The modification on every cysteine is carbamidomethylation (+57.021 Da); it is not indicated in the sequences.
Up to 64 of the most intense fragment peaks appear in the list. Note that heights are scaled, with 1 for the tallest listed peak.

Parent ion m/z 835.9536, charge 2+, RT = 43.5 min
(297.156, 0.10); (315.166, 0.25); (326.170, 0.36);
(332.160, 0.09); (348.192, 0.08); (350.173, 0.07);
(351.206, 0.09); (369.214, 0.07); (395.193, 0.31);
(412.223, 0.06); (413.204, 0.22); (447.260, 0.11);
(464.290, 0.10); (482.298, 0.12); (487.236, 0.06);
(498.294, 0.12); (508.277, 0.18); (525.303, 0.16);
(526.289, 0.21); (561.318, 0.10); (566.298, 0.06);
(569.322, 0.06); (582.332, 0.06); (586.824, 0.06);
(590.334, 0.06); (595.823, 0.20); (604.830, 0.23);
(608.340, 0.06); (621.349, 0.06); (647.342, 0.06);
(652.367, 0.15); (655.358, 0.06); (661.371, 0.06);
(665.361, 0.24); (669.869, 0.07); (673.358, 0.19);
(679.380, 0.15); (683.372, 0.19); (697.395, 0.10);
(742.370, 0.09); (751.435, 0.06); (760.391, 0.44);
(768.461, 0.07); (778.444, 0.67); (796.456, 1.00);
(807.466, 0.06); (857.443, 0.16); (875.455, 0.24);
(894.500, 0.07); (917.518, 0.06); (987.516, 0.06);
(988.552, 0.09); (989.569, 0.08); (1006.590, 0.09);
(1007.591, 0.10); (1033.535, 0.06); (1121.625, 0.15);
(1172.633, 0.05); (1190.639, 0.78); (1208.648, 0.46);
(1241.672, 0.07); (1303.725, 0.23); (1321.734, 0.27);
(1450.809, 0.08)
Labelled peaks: y3 +FSP (350.17), y8 (875.46), y9 +I (988.55), b4 (315.17), b5 +P (412.22), b6 +I (525.30), b7 +G (582.33), b8 +T (683.37), b9 +I (796.46), b11 +PI (1006.59), b12 +D (1121.63), b13 +S (1208.65), b14 +L (1321.73), y3-H2O (332.16), y7-H2O (760.39), y8-H2O (857.44), y12-H2O (1241.67), b4-H2O (297.16), b8-H2O (665.36), b9-H2O (778.44), b13-H2O (1190.64), b14-H2O (1303.73), b15-H2O (1450.81), a9 (768.46), PID internal (326.17), SLF internal (348.19), PIGT internal (369.21), PIDS internal (413.20), PIGTI internal (482.30), PIDSL internal (526.29), PIDSLF internal (673.36), b11 iso1 (1007.59)
Putative IDs:
1. VAGSPIGTIPIDSLFSP, very strong
Modified residues: none | Elemental formula: C77H123N17O24 | Monoisotopic mass: 1669.8927 Da | Backbone bonds with an ion: 10 of 16 | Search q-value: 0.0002 | Protein: DNA-directed RNA polymerase subunit alpha (rpoA, Q1D748) | Location: 166-182 | Taxon: Myxococcus xanthus | Neutral mass: 1669.893 Da | Peptide ends: one end was not made by the enzyme

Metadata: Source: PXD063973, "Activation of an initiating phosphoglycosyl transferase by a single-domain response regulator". Sample organism: Myxococcus xanthus DK 1622. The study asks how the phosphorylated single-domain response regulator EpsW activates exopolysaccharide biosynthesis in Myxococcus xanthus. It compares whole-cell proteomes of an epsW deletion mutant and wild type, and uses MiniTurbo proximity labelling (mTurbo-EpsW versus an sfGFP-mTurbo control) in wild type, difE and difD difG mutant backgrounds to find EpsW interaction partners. The protease here was trypsin. Recorded with HCD fragmentation (instrument: Orbitrap Exploris 480).